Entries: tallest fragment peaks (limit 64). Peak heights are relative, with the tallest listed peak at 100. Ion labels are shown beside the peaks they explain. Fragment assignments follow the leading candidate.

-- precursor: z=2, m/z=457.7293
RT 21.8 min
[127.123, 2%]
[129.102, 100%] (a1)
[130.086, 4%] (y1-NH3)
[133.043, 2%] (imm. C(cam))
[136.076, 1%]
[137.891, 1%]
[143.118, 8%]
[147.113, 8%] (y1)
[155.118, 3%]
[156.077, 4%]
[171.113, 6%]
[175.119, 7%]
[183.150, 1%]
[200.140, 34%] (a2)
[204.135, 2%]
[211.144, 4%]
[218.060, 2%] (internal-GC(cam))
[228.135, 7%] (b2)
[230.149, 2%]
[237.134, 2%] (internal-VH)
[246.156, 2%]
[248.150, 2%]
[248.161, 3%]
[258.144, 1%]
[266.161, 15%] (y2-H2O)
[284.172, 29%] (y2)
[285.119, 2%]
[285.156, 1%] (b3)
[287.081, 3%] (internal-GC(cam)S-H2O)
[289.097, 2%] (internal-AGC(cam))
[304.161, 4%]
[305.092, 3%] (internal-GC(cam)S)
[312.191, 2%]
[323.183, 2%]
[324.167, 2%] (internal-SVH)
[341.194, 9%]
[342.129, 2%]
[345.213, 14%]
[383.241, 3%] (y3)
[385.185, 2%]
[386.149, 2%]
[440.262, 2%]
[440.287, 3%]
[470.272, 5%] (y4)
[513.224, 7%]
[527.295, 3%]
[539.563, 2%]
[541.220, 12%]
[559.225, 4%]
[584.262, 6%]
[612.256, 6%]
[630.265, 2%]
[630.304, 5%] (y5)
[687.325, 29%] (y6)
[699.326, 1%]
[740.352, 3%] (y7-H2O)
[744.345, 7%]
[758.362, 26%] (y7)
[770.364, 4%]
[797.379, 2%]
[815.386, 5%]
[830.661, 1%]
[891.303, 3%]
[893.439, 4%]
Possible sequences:
1. (carb)-IAGC(cam)SVHK (confident)
Modified residues: carbamylation on the N-terminus and carbamidomethylation on C4 | Calculated mass: 913.4440 Da | Intensity explained: 63% | Backbone bonds with an ion: 7 of 7 | Observed mass: 913.444 Da | Order not fixed by the main ion series: none

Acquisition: Sample: Homo sapiens. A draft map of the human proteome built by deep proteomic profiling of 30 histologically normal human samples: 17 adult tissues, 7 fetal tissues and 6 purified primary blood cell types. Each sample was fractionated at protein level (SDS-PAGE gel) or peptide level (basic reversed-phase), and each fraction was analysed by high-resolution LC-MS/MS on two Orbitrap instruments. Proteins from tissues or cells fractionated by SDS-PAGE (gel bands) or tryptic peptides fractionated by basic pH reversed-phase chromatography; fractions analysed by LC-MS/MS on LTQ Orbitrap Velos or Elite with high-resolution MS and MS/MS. The sample: clinical group: histologically normal; time: fetal; material: brain; extract: basic reversed-phase peptide fractionation; method: basic reversed-phase fractionation, LTQ Orbitrap Elite; fraction: 08. Proteolysis was carried out with trypsin. The experiment used HCD for fragmentation.